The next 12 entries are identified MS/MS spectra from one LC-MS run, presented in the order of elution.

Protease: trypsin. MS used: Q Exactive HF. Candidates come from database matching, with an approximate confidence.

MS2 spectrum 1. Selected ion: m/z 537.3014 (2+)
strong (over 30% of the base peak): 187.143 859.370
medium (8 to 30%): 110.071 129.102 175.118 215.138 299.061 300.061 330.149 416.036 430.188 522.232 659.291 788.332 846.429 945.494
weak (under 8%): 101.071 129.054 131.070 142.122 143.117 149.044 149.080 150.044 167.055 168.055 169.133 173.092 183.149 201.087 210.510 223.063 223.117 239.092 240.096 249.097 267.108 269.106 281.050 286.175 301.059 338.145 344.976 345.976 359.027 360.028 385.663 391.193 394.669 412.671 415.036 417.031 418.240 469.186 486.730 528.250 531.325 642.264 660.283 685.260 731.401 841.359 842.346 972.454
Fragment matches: 175.118 is y1, 418.240 is y4, 531.325 is y5, 731.401 is y7, 846.429 is y8, 945.494 is y9
Sequence: KVDAEIAATR - 90%
Elemental formula: C45H80N14O16
Precursor error: +0.5 ppm
Probably mixed in: TIAEHMTDR/2 at m/z 537.26, with 215.138 is b2, 286.175 is b3, 391.193 is y3, 522.232 is y4, 659.291 is y5, 788.332 is y6, 859.370 is y7, 972.454 is y8

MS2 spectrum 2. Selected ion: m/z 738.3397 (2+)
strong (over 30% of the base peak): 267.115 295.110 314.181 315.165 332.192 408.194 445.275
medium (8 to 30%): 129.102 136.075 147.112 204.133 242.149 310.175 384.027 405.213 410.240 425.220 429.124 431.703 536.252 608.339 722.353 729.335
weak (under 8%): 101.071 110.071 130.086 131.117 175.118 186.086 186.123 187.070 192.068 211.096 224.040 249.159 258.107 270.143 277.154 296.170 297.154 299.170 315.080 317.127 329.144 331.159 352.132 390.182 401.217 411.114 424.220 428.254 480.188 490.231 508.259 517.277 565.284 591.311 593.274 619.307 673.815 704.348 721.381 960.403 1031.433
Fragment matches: 175.118 is y1, 187.070 is b2, 258.107 is b3, 329.144 is b4, 401.217 is y3, 431.703 is y6^2, 673.815 is y12^2, 729.335 is parent-H2O^2, 960.403 is y7-NH3, 1031.433 is y8-NH3
Sequence: EGAAVADC[+71.0371]MRPER - 90%

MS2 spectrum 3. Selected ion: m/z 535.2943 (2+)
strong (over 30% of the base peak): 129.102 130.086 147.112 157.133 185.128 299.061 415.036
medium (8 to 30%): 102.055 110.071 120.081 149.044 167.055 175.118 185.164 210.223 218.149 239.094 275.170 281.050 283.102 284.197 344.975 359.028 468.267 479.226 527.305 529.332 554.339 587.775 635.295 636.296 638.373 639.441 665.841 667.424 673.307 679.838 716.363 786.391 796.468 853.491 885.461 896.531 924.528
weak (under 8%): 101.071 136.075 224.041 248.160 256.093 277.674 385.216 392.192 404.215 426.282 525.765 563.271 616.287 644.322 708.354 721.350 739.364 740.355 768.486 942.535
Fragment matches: 110.071 is H immonium, 129.102 is y1-H2O, 130.086 is y1-NH3, 147.112 is y1, 157.133 is a2, 185.128 is b2, 284.197 is b3, 392.192 is y4, 479.226 is y5, 616.287 is y6, 673.307 is y7, 786.391 is y8, 885.461 is y9
Sequence: AIVIGHSMGGK - 99%
Elemental formula: C46H80N14O13S
Precursor error: -0.9 ppm

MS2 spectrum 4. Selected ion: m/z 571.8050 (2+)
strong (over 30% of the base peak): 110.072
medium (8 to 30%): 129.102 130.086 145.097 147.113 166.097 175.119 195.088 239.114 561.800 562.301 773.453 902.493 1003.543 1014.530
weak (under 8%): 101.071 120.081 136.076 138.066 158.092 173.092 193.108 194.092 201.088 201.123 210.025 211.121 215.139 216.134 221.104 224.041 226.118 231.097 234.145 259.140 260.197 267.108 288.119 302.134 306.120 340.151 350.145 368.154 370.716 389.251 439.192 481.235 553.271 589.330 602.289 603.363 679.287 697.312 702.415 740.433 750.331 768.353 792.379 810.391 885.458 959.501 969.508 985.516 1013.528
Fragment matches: 110.072 is H immonium, 129.102 is y1-H2O, 130.086 is y1-NH3, 147.113 is y1, 195.088 is b2, 216.134 is y2-H2O, 234.145 is y2, 340.151 is b7-H2O^2, 697.312 is b7, 792.379 is b8-H2O, 810.391 is b8
Sequence: HGC[+71.0371]ALGSIVSK - 90%
Probably mixed in: HTEAIAELTR/2 at m/z 570.80, with 175.119 is y1, 239.114 is b2, 368.154 is b3, 389.251 is y3, 439.192 is b4, 589.330 is y5, 702.415 is y6, 773.453 is y7, 902.493 is y8, 1003.543 is y9

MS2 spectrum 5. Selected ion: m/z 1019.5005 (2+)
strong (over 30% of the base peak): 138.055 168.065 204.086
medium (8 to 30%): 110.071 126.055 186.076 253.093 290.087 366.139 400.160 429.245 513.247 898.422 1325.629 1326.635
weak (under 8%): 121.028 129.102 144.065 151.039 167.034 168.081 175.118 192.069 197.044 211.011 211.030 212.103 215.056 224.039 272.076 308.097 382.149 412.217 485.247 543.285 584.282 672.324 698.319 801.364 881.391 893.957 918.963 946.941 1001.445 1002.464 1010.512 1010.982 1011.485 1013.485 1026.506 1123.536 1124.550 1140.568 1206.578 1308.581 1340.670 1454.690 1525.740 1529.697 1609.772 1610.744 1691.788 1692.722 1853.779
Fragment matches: 110.071 is H immonium, 129.102 is y1-H2O, 253.093 is b2, 382.149 is b3-H2O, 400.160 is b3, 412.217 is y4-NH3, 429.245 is y4, 485.247 is a4, 513.247 is b4, 543.285 is y5, 584.282 is b5, 672.324 is y6, 698.319 is b6, 801.364 is y7, 881.391 is b9-H2O, 898.422 is y8, 1010.512 is parent-H2O^2, 1010.982 is parent-NH3^2, 1011.485 is parent-NH3^2 M+1, 1026.506 is y9, 1123.536 is b11-NH3, 1124.550 is b11-NH3 M+1, 1140.568 is b11, 1340.670 is y13, 1454.690 is y14, 1525.740 is y15, 1609.772 is b15
Sequence: HDFIANGGSLKPEENPNAK - 99%
Elemental formula: C88H136N26O30
Precursor error: -2.5 ppm

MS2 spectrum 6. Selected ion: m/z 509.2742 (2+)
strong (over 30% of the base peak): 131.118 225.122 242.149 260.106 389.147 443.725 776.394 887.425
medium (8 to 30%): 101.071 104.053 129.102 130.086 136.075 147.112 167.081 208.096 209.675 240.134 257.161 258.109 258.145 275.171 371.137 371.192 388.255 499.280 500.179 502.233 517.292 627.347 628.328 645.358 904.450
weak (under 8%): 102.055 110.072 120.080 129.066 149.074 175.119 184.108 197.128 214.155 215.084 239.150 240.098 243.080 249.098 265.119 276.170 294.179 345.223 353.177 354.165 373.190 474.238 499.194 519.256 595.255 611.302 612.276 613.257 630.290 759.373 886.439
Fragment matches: 101.071 is Q immonium, 102.055 is E immonium, 104.053 is M immonium, 129.102 is y1-H2O, 130.086 is y1-NH3, 147.112 is y1, 214.155 is a2, 225.122 is b2-NH3, 240.098 is int. QE-H2O, 242.149 is b2, 257.161 is y2-H2O, 258.109 is int. QE, 258.145 is y2-NH3, 260.106 is int. QM, 275.171 is y2, 371.137 is int. MQE-H2O, 371.192 is int. QEL, 373.190 is b3, 388.255 is y3, 389.147 is int. MQE, 443.725 is y7-H2O^2, 502.233 is int. MQEL, 517.292 is y4, 612.276 is b5-H2O, 613.257 is b5-NH3, 627.347 is y5-H2O, 628.328 is y5-NH3, 630.290 is b5, 645.358 is y5, 759.373 is y6-NH3, 776.394 is y6, 886.439 is y7-H2O, 887.425 is y7-NH3, 904.450 is y7
Sequence: LQMQELQK - 99%
Elemental formula: C43H76N12O14S
Precursor error: +1.4 ppm

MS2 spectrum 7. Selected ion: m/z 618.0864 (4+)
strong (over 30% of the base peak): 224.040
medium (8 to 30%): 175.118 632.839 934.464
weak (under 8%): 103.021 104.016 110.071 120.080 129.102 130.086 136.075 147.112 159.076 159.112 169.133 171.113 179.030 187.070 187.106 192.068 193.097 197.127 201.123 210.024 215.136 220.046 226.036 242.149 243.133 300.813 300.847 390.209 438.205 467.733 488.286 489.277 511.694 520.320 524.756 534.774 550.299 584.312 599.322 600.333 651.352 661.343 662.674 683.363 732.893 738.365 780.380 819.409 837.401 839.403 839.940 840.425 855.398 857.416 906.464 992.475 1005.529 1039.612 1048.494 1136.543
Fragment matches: 110.071 is H immonium, 175.118 is y1, 242.149 is b2, 534.774 is y9^2, 584.312 is y10^2, 632.839 is y11^2, 683.363 is y12^2, 732.893 is y13^2, 839.940 is y15^2, 906.464 is b8, 1005.529 is b9
Sequence: LQELHGIDVVTPVSADRDIVHR - 90%
Elemental formula: C107H177N33O34
Precursor error: +1.2 ppm

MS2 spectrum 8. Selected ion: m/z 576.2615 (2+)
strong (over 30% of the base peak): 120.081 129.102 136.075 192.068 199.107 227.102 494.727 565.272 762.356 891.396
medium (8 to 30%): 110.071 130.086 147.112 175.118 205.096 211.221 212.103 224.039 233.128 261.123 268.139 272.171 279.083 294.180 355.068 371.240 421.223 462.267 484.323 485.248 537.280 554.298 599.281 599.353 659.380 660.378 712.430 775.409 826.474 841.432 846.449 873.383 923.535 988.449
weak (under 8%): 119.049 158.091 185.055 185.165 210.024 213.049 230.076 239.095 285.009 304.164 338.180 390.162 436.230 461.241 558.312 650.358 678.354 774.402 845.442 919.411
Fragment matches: 120.081 is F immonium, 136.075 is Y immonium, 158.091 is y1-NH3, 175.118 is y1, 233.128 is a2, 261.123 is b2, 338.180 is y2, 390.162 is b3, 485.248 is y3, 494.727 is y7^2, 762.356 is y5, 873.383 is y6-H2O, 891.396 is y6, 988.449 is y7
Sequence: YPEYNFYR - 99%
Elemental formula: C56H70N12O15
Precursor error: +0.1 ppm
Probably mixed in: DNPNLDIVPR/2 at m/z 576.80, with 230.076 is b2, 272.171 is y2, 371.240 is y3, 484.323 is y4, 599.353 is y5, 712.430 is y6, 826.474 is y7

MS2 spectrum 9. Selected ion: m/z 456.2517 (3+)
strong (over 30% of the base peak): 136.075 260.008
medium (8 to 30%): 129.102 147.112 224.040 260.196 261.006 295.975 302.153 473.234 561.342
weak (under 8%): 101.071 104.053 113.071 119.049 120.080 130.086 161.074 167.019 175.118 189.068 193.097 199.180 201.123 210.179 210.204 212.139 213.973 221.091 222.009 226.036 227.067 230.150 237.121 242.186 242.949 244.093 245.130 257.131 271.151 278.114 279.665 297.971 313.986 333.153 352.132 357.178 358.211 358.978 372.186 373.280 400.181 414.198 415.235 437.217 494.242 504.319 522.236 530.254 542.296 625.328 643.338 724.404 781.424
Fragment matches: 101.071 is Q immonium, 104.053 is M immonium, 129.102 is y1-H2O, 130.086 is y1-NH3, 136.075 is Y immonium, 147.112 is y1, 212.139 is b2-H2O, 230.150 is b2, 237.121 is b4^2, 242.186 is y2-H2O, 260.196 is y2, 278.114 is int. GYG, 302.153 is int. GML, 352.132 is int. YGM, 357.178 is int. QDL, 358.211 is b3, 372.186 is int. KQD, 373.280 is y3, 414.198 is int. QDLG, 415.235 is int. GMLL, 473.234 is b4, 504.319 is y4, 561.342 is y5, 625.328 is b6-H2O, 643.338 is b6, 724.404 is y6, 781.424 is y7
Sequence: TKQDLGYGMLLK - 99%
Elemental formula: C61H103N15O18S
Precursor error: +0.5 ppm

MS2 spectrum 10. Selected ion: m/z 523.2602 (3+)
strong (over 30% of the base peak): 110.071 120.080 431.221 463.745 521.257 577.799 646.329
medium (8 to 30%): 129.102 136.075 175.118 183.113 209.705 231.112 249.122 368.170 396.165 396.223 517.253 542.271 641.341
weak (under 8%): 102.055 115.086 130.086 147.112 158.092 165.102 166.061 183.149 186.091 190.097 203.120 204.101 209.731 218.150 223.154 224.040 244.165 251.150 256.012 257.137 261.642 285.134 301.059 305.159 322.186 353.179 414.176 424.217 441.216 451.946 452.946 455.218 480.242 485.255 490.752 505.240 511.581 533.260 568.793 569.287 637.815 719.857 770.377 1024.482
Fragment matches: 102.055 is a1, 110.071 is H immonium, 120.080 is F immonium, 136.075 is Y immonium, 158.092 is y1-NH3, 175.118 is y1, 223.154 is int. HL-CO, 249.122 is a2, 251.150 is int. HL, 257.137 is int. FH-CO, 285.134 is int. FH, 305.159 is y2-NH3, 322.186 is y2, 396.165 is b3-H2O, 414.176 is b3, 431.221 is y10^3, 463.745 is y7^2, 480.242 is y11^3, 505.240 is b8-NH3^2, 517.253 is parent-H2O^3, 521.257 is y8^2, 533.260 is b9-H2O^2, 542.271 is y4, 568.793 is y9-H2O^2, 569.287 is y9-NH3^2, 577.799 is y9^2, 637.815 is y10-NH3^2, 641.341 is y5, 646.329 is y10^2, 719.857 is y11^2, 770.377 is y6, 1024.482 is y8-NH3
Sequence: EFHLDREVGYFR - 99%
Elemental formula: C72H102N20O20
Precursor error: +0.5 ppm

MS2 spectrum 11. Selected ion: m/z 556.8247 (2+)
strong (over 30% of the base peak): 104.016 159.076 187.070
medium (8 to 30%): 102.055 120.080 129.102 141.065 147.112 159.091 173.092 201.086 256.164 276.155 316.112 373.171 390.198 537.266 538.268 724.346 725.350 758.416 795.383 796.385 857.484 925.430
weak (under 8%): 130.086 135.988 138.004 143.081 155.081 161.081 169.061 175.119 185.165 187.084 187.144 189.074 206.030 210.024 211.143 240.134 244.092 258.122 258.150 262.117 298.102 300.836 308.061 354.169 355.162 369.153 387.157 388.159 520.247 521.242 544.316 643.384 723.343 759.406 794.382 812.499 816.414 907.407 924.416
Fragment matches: 143.081 is b2, 175.119 is y1, 256.164 is b3, 544.316 is y4, 643.384 is y5, 758.416 is y6, 857.484 is y7
Sequence: AALVDVLQQR - 90%
Elemental formula: C48H85N15O15
Precursor error: -0.1 ppm

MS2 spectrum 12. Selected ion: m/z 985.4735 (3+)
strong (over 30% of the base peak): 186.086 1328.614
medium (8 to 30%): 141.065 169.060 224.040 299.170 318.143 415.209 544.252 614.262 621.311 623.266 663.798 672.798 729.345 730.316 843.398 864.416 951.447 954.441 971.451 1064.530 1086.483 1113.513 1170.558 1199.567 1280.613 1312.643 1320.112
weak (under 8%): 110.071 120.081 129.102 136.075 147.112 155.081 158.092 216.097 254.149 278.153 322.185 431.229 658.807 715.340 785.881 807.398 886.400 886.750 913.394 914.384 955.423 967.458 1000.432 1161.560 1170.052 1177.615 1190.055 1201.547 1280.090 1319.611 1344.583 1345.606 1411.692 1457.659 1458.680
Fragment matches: 110.071 is H immonium, 129.102 is y1-H2O, 136.075 is Y immonium, 147.112 is y1, 155.081 is int. PG, 158.092 is a2, 169.060 is b2-NH3, 186.086 is b2, 278.153 is y2, 299.170 is b3, 318.143 is int. PGY, 415.209 is y3, 431.229 is int. LPGY, 544.252 is y4, 730.316 is y6, 843.398 is y7, 971.451 is y8, 1086.483 is y9, 1113.513 is y20^2, 1170.052 is y21^2, 1170.558 is y21^2 M+1, 1199.567 is y10, 1280.090 is y23^2, 1312.643 is y11, 1319.611 is y24-H2O^2, 1320.112 is y24-NH3^2, 1328.614 is y24^2
Sequence: ANLPGYLGNC[+71.0371]HSSGTVILDQLGEEHMK - 90%